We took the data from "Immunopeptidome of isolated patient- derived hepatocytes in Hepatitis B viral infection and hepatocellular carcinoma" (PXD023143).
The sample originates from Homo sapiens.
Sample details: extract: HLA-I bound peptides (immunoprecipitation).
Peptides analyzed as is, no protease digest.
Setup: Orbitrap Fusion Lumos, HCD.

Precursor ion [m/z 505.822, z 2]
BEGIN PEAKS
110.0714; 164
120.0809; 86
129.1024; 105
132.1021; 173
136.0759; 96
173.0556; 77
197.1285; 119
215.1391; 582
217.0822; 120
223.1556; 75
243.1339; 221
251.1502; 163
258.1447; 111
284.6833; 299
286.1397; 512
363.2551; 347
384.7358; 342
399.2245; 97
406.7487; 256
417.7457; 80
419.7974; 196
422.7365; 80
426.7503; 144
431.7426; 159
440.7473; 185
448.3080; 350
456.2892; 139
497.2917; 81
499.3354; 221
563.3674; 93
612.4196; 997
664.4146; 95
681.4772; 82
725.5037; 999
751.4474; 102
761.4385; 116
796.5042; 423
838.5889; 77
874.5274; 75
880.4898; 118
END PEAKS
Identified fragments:
215.1391 y2
499.3354 y4
612.4196 y5
725.5037 y6
363.2551 y6 2+
838.5889 y7
419.7974 y7 2+
448.3080 y8 2+
173.0556 b2
286.1397 b3
399.2245 b4
796.5042 b7
197.1285 y2-H2O
258.1447 a3
Candidate peptides:
1. DGLIIRKPV (prob. 99%)
Chemical formula: C46H83N13O12
Explained intensity: 58%
Protein: Large ribosomal subunit protein eL19 (RPL19, P84098)
Location: 47-55
Species: Homo sapiens
Neutral mass: 1009.629 Da
Order taken from the database: R6-K7, P8-V9